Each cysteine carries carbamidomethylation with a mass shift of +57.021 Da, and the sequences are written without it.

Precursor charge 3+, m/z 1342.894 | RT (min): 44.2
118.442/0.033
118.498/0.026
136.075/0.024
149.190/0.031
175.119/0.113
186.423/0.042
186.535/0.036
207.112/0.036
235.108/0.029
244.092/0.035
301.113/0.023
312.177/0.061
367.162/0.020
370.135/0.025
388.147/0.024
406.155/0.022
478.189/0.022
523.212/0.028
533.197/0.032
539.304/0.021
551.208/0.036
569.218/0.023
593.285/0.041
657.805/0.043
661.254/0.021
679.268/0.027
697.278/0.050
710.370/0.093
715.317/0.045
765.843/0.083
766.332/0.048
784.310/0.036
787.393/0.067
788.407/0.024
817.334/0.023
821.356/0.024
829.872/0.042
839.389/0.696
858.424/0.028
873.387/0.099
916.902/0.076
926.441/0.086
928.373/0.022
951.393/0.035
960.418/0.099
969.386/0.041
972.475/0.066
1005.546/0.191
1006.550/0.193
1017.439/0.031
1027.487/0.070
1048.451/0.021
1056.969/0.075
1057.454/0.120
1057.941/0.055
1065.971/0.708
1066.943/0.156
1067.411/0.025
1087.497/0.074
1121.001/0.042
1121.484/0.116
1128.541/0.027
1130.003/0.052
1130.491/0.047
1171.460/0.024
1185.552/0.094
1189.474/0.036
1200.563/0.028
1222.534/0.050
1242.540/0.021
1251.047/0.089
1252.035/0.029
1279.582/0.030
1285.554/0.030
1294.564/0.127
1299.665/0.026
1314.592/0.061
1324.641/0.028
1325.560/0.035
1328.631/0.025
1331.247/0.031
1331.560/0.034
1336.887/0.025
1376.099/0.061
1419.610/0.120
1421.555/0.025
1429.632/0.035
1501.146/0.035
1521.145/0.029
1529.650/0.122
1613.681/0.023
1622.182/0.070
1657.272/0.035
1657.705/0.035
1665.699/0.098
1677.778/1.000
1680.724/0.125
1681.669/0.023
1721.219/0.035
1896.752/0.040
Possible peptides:
1) SSSGSYQSGQGYSYSGGQQPNSSSQTDEGTTSEGNNIHR: near certain
Mods: none; Molecular formula: C160H240N52O71; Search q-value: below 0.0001; Measured neutral mass: 4025.660 Da; Order not fixed by the main ion series: S1-S5, G9-Q10, G17-Q18, S32-E33, G34-N35, N36-I37
Assignments:
136.075 → Y immonium
175.119 → y1
244.092 → b3-H2O
301.113 → b4-H2O
312.177 → y2
388.147 → b5-H2O
406.155 → b5
539.304 → y4
551.208 → b6-H2O
569.218 → b6
593.285 → y11 2+
657.805 → y12 2+
679.268 → b7-H2O
697.278 → b7
710.370 → y6
715.317 → y13 2+
765.843 → y14 2+
784.310 → b8
821.356 → y15-NH3 2+
829.872 → y15 2+
873.387 → y16 2+
916.902 → y17 2+
926.441 → y8
960.418 → y18 2+
969.386 → b10
1017.439 → y19 2+
1027.487 → y9
1056.969 → y20-H2O 2+
1057.454 → y20-NH3 2+
1065.971 → y20 2+
1121.001 → y21-H2O 2+
1121.484 → y21-NH3 2+
1128.541 → y10
1130.003 → y21 2+
1171.460 → b12-H2O
1185.552 → y11
1189.474 → b12
1222.534 → y23 2+
1242.540 → y24-NH3 2+
1251.047 → y24 2+
1285.554 → y25-H2O 2+
1294.564 → y25 2+
1314.592 → y12
1336.887 → p-H2O 3+
1376.099 → y26 2+
1419.610 → y27 2+
1421.555 → b14-H2O
1429.632 → y13
1501.146 → y28 2+
1521.145 → y29-NH3 2+
1529.650 → y29 2+
1613.681 → y31-NH3 2+
1622.182 → y31 2+
1665.699 → y32 2+
1721.219 → y33-NH3 2+
1896.752 → b19

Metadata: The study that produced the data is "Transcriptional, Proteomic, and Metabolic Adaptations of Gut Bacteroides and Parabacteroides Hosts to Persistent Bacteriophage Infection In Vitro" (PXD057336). The study asks how gut Bacteroides and Parabacteroides hosts adapt to persistent phage infection (crAss-like and other phages), allowing phage and host to coexist. Four phage-host pairs were serially co-cultured with phage, or without phage as controls, for 5 days in FAB medium, with 4 biological replicates each. Cell pellets and culture supernatants were collected at mid-log phase on day 5 for proteomics. Digestion of the proteins employed trypsin. Run on Orbitrap Exploris 480, fragmented with HCD.